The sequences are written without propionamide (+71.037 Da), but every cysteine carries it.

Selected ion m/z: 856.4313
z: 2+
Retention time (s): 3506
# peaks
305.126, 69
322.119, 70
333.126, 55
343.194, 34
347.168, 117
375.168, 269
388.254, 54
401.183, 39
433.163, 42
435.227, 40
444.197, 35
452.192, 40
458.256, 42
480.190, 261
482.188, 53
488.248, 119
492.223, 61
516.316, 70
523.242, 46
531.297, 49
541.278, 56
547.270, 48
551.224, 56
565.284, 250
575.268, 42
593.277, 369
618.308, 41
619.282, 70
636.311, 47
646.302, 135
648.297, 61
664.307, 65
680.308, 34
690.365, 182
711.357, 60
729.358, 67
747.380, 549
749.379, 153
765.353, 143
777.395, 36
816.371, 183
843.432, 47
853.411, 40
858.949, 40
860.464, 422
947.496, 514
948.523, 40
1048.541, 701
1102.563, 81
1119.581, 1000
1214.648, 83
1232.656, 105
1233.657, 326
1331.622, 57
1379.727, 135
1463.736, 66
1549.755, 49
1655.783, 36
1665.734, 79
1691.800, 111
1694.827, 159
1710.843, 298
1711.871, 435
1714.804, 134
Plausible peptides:
  TGCFIATSIGCQQLK (0.99)
Modifications: only the fixed ones
Calculated mass: 1710.8433 Da
Precursor mass error: +2.8 ppm
Matched intensity: 58%
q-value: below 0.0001
From protein: Receptor-type tyrosine-protein phosphatase R (PTPRR, Q15256)
Protein's organism: Homo sapiens
What each peak is:
a3: 305.126
internal CF: 322.119
b3: 333.126
y3: 388.254
a4: 452.192
b4: 480.190
internal GCFI: 492.223
y4: 516.316
b5-H2O: 575.268
b5: 593.277
a6: 636.311
b6-H2O: 646.302
b6: 664.307
y5: 690.365
y6: 747.380
b7: 765.353
y13²⁺: 777.395
y7-NH3: 843.432
y7: 860.464
y8: 947.496
y9: 1048.541
y10-NH3: 1102.563
y10: 1119.581
y11-H2O: 1214.648
y11: 1232.656
y12: 1379.727

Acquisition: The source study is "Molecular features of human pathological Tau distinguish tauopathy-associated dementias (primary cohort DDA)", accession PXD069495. Organism of origin: Homo sapiens. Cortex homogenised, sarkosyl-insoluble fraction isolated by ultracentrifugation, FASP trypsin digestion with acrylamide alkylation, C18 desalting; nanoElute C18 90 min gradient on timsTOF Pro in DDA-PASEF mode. Sample conditions: material: cerebral cortex; clinical group: chronic traumatic encephalopathy; extract: sarkosyl-insoluble fraction. The enzyme used for digestion was trypsin. MS used: timsTOF Pro.